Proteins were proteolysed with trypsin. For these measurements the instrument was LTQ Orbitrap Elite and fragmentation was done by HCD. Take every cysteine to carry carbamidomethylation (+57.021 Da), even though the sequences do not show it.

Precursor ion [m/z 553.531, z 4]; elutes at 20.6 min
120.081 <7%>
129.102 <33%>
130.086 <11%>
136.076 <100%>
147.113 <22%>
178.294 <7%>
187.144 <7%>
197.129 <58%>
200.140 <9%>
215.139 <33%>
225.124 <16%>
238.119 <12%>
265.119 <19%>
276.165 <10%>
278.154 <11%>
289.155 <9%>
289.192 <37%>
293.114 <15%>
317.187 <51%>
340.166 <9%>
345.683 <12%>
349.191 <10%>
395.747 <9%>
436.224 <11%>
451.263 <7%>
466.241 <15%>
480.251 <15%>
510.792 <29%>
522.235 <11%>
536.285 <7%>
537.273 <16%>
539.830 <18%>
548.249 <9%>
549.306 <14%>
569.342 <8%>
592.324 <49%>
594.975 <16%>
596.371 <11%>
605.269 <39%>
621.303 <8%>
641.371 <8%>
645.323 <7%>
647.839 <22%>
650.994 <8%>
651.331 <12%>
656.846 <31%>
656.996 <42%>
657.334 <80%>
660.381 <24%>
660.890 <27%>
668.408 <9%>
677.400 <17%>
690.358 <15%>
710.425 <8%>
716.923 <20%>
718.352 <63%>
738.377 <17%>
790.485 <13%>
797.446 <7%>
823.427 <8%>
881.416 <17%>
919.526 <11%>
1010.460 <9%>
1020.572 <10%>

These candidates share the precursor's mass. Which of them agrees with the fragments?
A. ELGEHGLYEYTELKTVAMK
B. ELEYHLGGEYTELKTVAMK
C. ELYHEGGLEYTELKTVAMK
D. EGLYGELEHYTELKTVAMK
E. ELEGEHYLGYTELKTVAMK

A
Series b and y, matched ions: 17 for A, 14 for B, 14 for C, 12 for D and 14 for E.

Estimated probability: 99%
Peak identities:
y1+	147.113
y2+	278.154
y3+	349.191
y5+	549.306
y6+	677.400
y7+	790.485
y7++	395.747
y8+	919.526
y9+	1020.572
y9++	510.792
y10++	592.324
y11++	656.846
y12++	738.377
y14++	823.427
y15+++	594.975
y17+++	656.996
b17+++	645.323
y1-H2O+	129.102
y1-NH3+	130.086
y6-NH3+	660.381
y8-H2O++	451.263
y11-H2O++	647.839
b2-H2O+	225.124
b5-H2O+	548.249
b6-H2O+	605.269
b7-H2O+	718.352
b8-H2O+	881.416
b9-H2O+	1010.460
a2+	215.139
int. YT	265.119
int. YE	293.114
imm. Y	136.076
y17+++ M+1	657.334